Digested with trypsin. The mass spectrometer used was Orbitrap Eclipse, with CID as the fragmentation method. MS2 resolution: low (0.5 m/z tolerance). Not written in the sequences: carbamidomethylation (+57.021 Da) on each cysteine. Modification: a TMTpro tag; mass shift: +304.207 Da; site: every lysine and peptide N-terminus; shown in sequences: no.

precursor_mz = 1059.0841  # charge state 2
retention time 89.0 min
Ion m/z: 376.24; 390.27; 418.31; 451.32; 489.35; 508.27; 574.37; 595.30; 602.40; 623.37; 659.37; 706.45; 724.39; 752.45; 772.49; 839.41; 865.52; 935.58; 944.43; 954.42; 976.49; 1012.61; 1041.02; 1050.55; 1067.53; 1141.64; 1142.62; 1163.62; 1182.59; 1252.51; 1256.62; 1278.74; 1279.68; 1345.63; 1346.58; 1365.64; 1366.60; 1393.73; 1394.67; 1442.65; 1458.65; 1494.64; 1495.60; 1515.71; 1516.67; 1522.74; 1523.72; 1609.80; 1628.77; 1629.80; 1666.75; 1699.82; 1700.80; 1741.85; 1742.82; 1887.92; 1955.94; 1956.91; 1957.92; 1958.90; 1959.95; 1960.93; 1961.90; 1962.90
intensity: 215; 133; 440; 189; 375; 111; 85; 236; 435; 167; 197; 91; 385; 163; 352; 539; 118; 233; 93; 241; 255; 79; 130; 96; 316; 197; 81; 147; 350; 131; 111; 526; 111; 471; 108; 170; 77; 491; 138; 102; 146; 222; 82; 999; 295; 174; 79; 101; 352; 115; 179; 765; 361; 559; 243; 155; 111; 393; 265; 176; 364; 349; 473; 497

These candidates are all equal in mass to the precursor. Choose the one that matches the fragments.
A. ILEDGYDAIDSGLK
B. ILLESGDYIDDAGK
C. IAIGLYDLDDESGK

IAIGLYDLDDESGK (C).

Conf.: 99%
Fragment assignments: a(1)+ (390.27), b(1)+ (418.31), y(1)+ (451.32), b(2)+ (489.35), y(2)+ (508.27), a(3)+ (574.37), y(3)+ (595.30), b(3)+ (602.40), b(4)+ (659.37), y(4)-H2O+ (706.45), y(4)+ (724.39), b(5)+ (772.49), y(5)+ (839.41), b(6)+ (935.58), y(6)+ (954.42), y(7)+ (1067.53), b(8)+ (1163.62), y(8)+ (1182.59), b(9)+ (1278.74), b(9)+ M+1 (1279.68), y(9)+ (1345.63), y(9)+ M+1 (1346.58), b(10)+ (1393.73), b(10)+ M+1 (1394.67), y(10)+ (1458.65), y(11)+ (1515.71), y(11)+ M+1 (1516.67), b(11)+ (1522.74), b(11)+ M+1 (1523.72), b(12)+ (1609.80), y(12)+ (1628.77), y(12)+ M+1 (1629.80), b(13)+ (1666.75), y(13)+ (1699.82), y(13)+ M+1 (1700.80)